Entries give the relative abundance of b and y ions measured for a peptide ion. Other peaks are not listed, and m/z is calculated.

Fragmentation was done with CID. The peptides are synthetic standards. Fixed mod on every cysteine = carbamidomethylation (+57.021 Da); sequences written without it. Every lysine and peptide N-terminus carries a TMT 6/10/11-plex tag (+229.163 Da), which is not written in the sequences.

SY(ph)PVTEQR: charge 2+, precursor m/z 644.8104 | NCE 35
267.14 3 y4++
303.18 100 y2+
317.20 7 b1+
365.20 2 y6++
432.22 26 y3+
486.71 3 y7++
533.27 22 y4+
560.23 19 b2+
632.34 2 y5+
657.28 1 b3+
729.39 31 y6+
756.35 48 b4+
857.40 5 b5+
972.42 8 y7+
986.44 82 b6+
1114.50 34 b7+

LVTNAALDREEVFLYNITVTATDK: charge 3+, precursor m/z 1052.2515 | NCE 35
343.25 7 b1+
376.28 41 y1+
442.32 6 b2+
491.30 9 y2+
539.32 1 y8++
543.37 28 b3+
592.35 28 y3+
596.34 2 y9++
656.87 5 b10++
657.41 5 b4+
663.39 26 y4+
721.40 20 b11++
728.45 8 b5+
734.42 2 y11++
764.44 67 y5+
770.93 14 b12++
799.49 8 b6+
807.95 5 y12++
844.46 38 b13++
863.50 34 y6+
901.01 69 b14++
912.57 13 b7+
922.01 8 y14++
964.55 71 y7+
982.54 29 b15++
986.53 13 y15++
1027.60 34 b8+
1039.56 25 b16++
1064.58 16 y16++
1077.64 13 y8+
1096.10 100 b17++
1122.09 4 y17++
1146.63 49 b18++
1178.63 8 y18++
1183.70 4 b9+
1191.68 22 y9+
1196.16 28 b19++
1214.15 4 y19++
1246.68 32 b20++
1249.67 5 y20++
1282.20 7 b21++
1306.69 6 y21++
1312.74 4 b10+
1332.73 16 b22++
1354.74 16 y10+
1357.22 9 y22++
1390.24 61 b23++
1406.75 25 y23++
1441.78 5 b11+
1467.83 8 y11+
1540.85 9 b12+
1614.89 6 y12+
1687.92 5 b13+
1713.96 5 y13+
1801.01 7 b14+
1964.07 4 b15+
1972.05 1 y15+

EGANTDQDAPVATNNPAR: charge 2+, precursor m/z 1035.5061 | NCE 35
343.21 2 y3+
359.21 6 b1+
416.23 3 b2+
457.25 2 y4+
487.27 5 b3+
571.29 3 y5+
601.31 6 b4+
672.34 7 y6+
702.36 4 b5+
743.38 9 y7+
817.39 59 b6+
842.45 1 y8+
939.50 25 y9+
945.45 5 b7+
1010.54 100 y10+
1060.47 76 b8+
1125.56 6 y11+
1131.51 20 b9+
1228.56 2 b10+
1253.62 41 y12+
1327.63 8 b11+
1368.65 5 y13+
1398.67 5 b12+
1469.70 5 y14+
1499.72 2 b13+
1583.74 4 y15+
1613.76 2 b14+
1654.78 2 y16+
1711.80 8 y17+
1727.80 4 b15+
1895.89 2 b17+

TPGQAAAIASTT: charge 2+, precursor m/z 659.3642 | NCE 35
331.22 27 b1+
379.18 18 y4+
492.27 36 y5+
563.30 9 y6+
613.35 9 b4+
684.39 9 b5+
755.42 18 b6+
826.46 45 b7+
939.55 100 b8+
987.51 36 y11+
1010.58 45 b9+
1097.62 18 b10+

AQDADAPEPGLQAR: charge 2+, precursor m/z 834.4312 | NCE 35
301.21 4 b1+
429.27 6 b2+
544.29 48 b3+
615.33 5 b4+
641.37 63 y6+
730.36 100 b5+
770.42 2 y7+
801.39 19 b6+
867.47 17 y8+
898.45 2 b7+
938.51 100 y9+
1027.49 40 b8+
1053.53 5 y10+
1124.54 32 b9+
1181.56 1 b10+
1239.60 5 y12+
1294.65 2 b11+
1367.66 4 y13+
1422.71 1 b12+
1493.74 3 b13+